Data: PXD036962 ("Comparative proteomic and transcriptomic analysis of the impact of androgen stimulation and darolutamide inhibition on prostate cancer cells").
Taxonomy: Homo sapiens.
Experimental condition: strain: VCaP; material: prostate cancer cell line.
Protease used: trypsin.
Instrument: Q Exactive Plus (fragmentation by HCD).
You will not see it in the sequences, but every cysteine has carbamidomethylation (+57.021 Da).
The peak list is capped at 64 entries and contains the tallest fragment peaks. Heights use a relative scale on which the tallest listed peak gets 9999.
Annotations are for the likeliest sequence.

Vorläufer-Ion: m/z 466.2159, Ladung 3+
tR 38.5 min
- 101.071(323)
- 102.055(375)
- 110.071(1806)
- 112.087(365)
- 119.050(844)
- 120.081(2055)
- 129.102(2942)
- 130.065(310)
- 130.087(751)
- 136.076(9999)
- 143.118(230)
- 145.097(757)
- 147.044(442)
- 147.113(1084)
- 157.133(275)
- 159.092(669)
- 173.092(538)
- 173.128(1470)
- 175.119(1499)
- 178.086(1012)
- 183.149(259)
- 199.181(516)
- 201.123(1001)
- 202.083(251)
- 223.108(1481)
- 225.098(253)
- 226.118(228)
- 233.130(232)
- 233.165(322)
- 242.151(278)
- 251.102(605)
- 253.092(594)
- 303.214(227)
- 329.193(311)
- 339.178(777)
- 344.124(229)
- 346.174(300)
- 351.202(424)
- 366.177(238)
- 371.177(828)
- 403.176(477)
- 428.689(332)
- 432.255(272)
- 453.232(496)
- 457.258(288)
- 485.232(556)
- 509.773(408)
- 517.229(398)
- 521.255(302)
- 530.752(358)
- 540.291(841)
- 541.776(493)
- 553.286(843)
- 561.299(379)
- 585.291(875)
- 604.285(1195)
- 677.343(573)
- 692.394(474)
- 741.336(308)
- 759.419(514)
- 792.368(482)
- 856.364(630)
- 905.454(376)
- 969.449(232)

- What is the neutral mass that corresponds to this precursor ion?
  Multiplying (m/z − 1.00728) by 3 gives a neutral mass of 1395.626 Da.

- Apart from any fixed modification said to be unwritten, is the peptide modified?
  Yes; oxidation on M7 and oxidation on M10.

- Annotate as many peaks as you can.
  175.119: y1
403.176: y6 2+
517.229: y8 2+
251.102: b2
329.193: y3-CH4SO
604.285: y5-CH4SO
371.177: y6-CH4SO 2+
485.232: y8-CH4SO 2+
346.174: b3-H2O
223.108: a2
366.177: LDH internal
101.071: imm. Q
110.071: imm. H
112.087: imm. R-NH3
136.076: imm. Y

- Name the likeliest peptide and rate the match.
  YSLLDHM[+15.9949]QAM[+15.9949]R (near certain, 98%)

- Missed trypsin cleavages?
  There are none.

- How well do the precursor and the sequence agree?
  Calculated m/z: 466.2164; error: -1.2 ppm.

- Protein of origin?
  Gamma-tubulin complex component 3 (TUBGCP3, Q96CW5), residues 553 to 563.

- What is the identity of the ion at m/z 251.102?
  Identity of m/z 251.102: b2 - the first 2 residues (YS), charge 1+.